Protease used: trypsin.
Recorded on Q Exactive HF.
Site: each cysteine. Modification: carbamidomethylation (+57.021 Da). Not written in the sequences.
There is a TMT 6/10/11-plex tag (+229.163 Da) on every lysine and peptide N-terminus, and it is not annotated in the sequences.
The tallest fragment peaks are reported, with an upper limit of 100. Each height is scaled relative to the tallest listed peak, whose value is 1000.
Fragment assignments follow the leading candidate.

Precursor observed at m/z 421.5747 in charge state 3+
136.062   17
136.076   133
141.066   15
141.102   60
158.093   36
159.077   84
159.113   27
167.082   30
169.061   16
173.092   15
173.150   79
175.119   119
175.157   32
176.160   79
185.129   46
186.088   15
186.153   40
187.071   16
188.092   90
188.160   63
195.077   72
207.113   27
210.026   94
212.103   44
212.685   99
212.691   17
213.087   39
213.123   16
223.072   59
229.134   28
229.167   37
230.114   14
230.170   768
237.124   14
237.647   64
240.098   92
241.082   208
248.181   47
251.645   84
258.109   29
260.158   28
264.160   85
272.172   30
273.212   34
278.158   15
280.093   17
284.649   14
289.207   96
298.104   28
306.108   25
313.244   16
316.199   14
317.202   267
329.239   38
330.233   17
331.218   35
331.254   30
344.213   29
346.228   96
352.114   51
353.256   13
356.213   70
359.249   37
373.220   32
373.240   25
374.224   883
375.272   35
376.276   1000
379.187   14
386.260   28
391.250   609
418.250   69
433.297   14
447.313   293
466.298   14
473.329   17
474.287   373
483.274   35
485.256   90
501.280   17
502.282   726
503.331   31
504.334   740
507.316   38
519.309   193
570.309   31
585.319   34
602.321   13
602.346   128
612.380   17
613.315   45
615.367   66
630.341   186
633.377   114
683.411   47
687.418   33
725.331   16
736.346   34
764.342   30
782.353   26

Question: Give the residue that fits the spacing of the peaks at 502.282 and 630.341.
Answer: A residue mass of 128.059, that of glutamine (Q), matches the observed gap of 128.059.

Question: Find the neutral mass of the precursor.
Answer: The expression (m/z − 1.00728) × 3 evaluates to 1261.702 Da.

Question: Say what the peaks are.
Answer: 376.276 -> y1; 447.313 -> y2; 504.334 -> y3; 633.377 -> y4; 317.202 -> b1; 374.224 -> b2; 502.282 -> b3; 630.341 -> b4; 359.249 -> y1-NH3; 615.367 -> y4-H2O; 356.213 -> b2-H2O; 485.256 -> b3-NH3; 613.315 -> b4-NH3; 289.207 -> a1; 346.228 -> a2; 474.287 -> a3; 602.346 -> a4; 158.093 -> internal-GQ-CO; 159.077 -> internal-EG-CO; 169.061 -> internal-EG-H2O; 186.088 -> internal-GQ; 187.071 -> internal-EG; 230.114 -> internal-QE-CO; 240.098 -> internal-QE-H2O; 258.109 -> internal-QE; 230.170 -> tag ion

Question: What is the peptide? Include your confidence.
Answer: SGQQEGAK (0.99)

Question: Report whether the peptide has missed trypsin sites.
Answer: The peptide contains none.